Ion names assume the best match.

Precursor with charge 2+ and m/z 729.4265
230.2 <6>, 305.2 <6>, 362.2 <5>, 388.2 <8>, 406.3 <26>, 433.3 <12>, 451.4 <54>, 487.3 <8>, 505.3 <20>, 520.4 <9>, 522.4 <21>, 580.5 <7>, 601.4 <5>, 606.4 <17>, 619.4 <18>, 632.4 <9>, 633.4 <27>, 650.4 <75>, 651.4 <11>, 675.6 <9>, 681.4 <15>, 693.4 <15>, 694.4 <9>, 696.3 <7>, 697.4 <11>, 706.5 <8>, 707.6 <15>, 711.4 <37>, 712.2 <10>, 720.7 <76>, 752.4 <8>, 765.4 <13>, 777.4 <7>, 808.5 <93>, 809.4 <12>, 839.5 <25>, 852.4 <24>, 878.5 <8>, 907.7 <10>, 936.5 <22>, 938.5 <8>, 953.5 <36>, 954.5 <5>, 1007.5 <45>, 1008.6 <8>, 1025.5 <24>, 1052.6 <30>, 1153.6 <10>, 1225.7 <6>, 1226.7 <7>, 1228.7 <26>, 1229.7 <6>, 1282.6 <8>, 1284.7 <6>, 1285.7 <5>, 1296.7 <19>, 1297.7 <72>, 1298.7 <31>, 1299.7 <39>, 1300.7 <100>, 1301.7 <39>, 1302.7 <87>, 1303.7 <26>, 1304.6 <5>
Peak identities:
- b1, 406.3
- y1-H2O, 433.3
- y1, 451.4
- b2-H2O, 487.3
- b2, 505.3
- y2, 522.4
- b3, 606.4
- y3-H2O, 632.4
- y3-NH3, 633.4
- y3, 650.4
- y3 iso1, 651.4
- b4, 693.4
- b4 iso1, 694.4
- prec-H2O²⁺, 720.7
- y4, 765.4
- b5, 808.5
- b5 iso1, 809.4
- y5, 852.4
- b6, 936.5
- y6, 953.5
- y6 iso1, 954.5
- b7, 1007.5
- b7 iso1, 1008.6
- y7, 1052.6
Candidate: (tmtpro)-TVTSDQAK(tmtpro) (confidence 99%)
Theoretical neutral mass: 1456.8383 Da
Precursor error: +0.1 ppm
Intensity explained: 47%
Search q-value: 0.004
Species: Homo sapiens

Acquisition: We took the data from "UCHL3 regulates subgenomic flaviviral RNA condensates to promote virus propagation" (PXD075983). The sample was prepared from Homo sapiens. The study asks which host proteins associate with Zika virus subgenomic flaviviral RNA (sfRNA) during infection. HEK293 cells expressing a BoxB-tagged sfRNA or a control RNA motif together with the BASU biotin ligase were infected with Zika virus or mock-infected, and biotinylated proteins were captured on streptavidin and quantified by isobaric-labelled LC-MS/MS. Biotin-labelled proteins captured on streptavidin magnetic beads, eluted by boiling, digested, TMT labelled, peptides fractionated; LC-MS/MS on Q Exactive Orbitrap. Sample details: strain: HEK293; material: streptavidin pulldown of cell lysate; extract: biotinylated proteins (BASU proximity labelling, streptavidin enrichment); mixed conditions: ZIKV sfRNA-BoxB or control RNA motif, Zika virus or mock infection. Protease for the digest: trypsin. Run on Q Exactive HF, fragmented with CID. MS2 resolution: low (0.5 m/z tolerance).